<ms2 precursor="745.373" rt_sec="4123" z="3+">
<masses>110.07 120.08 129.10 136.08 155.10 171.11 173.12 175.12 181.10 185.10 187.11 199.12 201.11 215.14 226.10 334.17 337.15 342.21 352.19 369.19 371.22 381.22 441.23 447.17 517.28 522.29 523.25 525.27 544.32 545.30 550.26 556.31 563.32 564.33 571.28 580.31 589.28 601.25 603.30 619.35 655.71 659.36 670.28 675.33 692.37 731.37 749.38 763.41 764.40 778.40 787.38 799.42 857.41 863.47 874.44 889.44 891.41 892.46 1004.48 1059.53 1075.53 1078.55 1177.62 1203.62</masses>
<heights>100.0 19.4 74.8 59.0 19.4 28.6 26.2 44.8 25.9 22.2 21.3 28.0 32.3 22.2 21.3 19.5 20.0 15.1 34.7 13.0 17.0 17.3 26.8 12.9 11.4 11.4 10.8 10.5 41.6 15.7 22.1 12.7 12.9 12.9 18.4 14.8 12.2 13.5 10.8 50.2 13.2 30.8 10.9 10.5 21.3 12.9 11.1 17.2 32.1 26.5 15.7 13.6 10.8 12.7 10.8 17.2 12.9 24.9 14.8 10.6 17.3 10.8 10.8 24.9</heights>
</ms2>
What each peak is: y1 at 175.12 | y5 at 563.32 | y6 at 692.37 | y7 at 763.41 | y8 at 892.46 | y10 at 1078.55 | y11 at 1177.62 | b8 at 799.42 | y3-NH3 at 342.21 | y8-H2O at 874.44 | y11-H2O^2+ at 580.31 | y20-NH3^2+ at 1059.53 | imm(F) at 120.08
Call: VTGLNEKGEEVSVEAEGFLAR
Match confidence: good, 90%
Modified residues: none | Intensity explained: 16% | Protein: Peptide deformylase 2 (def2, Q8NM41) | Species: Corynebacterium glutamicum | Precursor neutral mass: 2233.097 Da

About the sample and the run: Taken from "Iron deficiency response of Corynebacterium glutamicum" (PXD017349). Organism(s): Corynebacterium glutamicum ATCC 13032. The proteins had been digested by trypsin. Which instrument? TripleTOF 6600.